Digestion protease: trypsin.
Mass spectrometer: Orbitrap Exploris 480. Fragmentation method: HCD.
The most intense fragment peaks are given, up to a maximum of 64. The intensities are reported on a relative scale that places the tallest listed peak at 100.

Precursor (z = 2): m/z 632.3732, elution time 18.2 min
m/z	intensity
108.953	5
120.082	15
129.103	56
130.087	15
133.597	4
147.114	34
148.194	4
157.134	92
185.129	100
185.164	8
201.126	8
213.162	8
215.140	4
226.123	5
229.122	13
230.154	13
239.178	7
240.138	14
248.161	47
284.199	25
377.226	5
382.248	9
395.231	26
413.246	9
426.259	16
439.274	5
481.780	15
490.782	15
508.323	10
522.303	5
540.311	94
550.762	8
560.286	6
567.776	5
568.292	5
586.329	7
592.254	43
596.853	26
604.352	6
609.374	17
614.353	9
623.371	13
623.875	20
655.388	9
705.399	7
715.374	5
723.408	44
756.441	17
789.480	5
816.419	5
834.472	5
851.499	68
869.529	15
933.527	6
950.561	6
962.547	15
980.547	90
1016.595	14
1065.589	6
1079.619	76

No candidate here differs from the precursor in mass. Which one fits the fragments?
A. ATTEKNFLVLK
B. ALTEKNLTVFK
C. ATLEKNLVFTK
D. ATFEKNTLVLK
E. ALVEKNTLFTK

Select E (ALVEKNTLFTK). Matches (b and y ions) = 2 for A, 5 for B, 5 for C, 2 for D and 17 for E.

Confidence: 99%
Interpreted peaks:
- 147.114: y(1)
- 248.161: y(2)
- 395.231: y(3)
- 508.323: y(4)
- 609.374: y(5)
- 723.408: y(6)
- 851.499: y(7)
- 426.259: y(7)++
- 980.547: y(8)
- 490.782: y(8)++
- 1079.619: y(9)
- 540.311: y(9)++
- 596.853: y(10)++
- 185.129: b(2)
- 284.199: b(3)
- 413.246: b(4)
- 655.388: b(6)
- 756.441: b(7)
- 869.529: b(8)
- 1016.595: b(9)
- 129.103: y(1)-H2O
- 130.087: y(1)-NH3
- 230.154: y(2)-H2O
- 377.226: y(3)-H2O
- 705.399: y(6)-H2O
- 834.472: y(7)-NH3
- 962.547: y(8)-H2O
- 481.780: y(8)-H2O++
- 157.134: a(2)
- 623.371: p-H2O++
- 213.162: LV internal
- 215.140: TL internal
- 120.082: imm(F)
- 623.875: p-H2O++ iso1